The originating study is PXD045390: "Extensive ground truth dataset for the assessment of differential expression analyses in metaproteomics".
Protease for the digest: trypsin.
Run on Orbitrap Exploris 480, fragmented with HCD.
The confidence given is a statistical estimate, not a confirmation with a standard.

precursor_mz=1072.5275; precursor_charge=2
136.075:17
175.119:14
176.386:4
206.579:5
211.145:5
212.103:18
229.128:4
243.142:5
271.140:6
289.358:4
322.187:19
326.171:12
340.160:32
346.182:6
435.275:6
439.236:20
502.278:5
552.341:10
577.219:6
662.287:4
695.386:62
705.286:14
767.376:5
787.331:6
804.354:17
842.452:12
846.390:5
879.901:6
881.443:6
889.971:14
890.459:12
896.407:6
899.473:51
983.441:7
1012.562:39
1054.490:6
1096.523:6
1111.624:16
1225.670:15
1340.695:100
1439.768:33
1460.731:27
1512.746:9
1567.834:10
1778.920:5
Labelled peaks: 136.075 imm(Y), 175.119 y1, 212.103 internal-PN, 322.187 y2, 340.160 internal-PNQ, 435.275 y3, 577.219 b5, 695.386 y5, 705.286 b6, 787.331 b7-17, 804.354 b7, 842.452 y6, 881.443 y15-17^2, 889.971 y15^2, 899.473 y7, 1012.562 y8, 1111.624 y9, 1225.670 y10, 1340.695 y11, 1439.768 y12, 1567.834 y13, 1778.920 y15
Proposed peptide: SDYPNQVN(deam)NVLGFPYIFR (confidence 98%)
Formula: C100H142N24O29 | Calculated mass: 2143.0375 Da | Share of listed intensity explained: 74% | Backbone bonds with an ion: 13 of 17 | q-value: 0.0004 | Neutral mass: 2143.040 Da